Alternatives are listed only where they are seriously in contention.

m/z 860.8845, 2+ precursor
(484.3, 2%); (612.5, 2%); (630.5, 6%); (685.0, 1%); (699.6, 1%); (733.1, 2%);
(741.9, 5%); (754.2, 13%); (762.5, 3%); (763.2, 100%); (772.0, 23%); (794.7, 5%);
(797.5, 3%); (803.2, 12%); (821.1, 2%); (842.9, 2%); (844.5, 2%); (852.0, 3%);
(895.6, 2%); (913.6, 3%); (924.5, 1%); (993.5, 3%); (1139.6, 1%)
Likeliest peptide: (tmt)-QGS(ph)GRES(ph)PSLASR [0.60]; or (tmt)-QGS(ph)GRESPSLAS(ph)R [0.10]; or (tmt)-QGS(ph)GRESPS(ph)LASR [0.10]
Same sequence; the site is what is uncertain.
Organism: Homo sapiens | Observed mass: 1719.754 Da
Matched peaks (top candidate): b3-H3PO4+ at 484.3; y6-H2O+ at 612.5; y6+ at 630.5; y7-H3PO4+ at 699.6; y7+ at 797.5; precursor-H2O++ at 852.0; b6+ at 924.5; b7-H3PO4+ at 993.5

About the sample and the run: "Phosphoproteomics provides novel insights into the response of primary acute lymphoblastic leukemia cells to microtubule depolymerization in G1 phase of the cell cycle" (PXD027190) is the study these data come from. The analysed material came from Homo sapiens. The study asks which protein expression and phosphorylation changes follow microtubule depolymerization by vincristine in G1-phase primary acute lymphoblastic leukemia cells. Elutriated G1 cells were treated with vehicle or vincristine for 12 h, with or without palbociclib pretreatment to block death induction, in biological triplicate and measured by TMT-multiplexed phosphoproteomics and total proteomics. Conditions of this sample: strain: ALL-5 primary acute lymphoblastic leukemia cells; material: cells (G1 phase, elutriated); health: acute lymphoblastic leukemia; medium: Iscove's Modified Dulbecco's Medium with supplements; extract: phosphopeptide enriched (TiO2 and Fe-NTA). Digestion protease: trypsin. Spectra were acquired on Orbitrap Fusion Lumos. The fragment scans are low resolution (about ±0.5 m/z).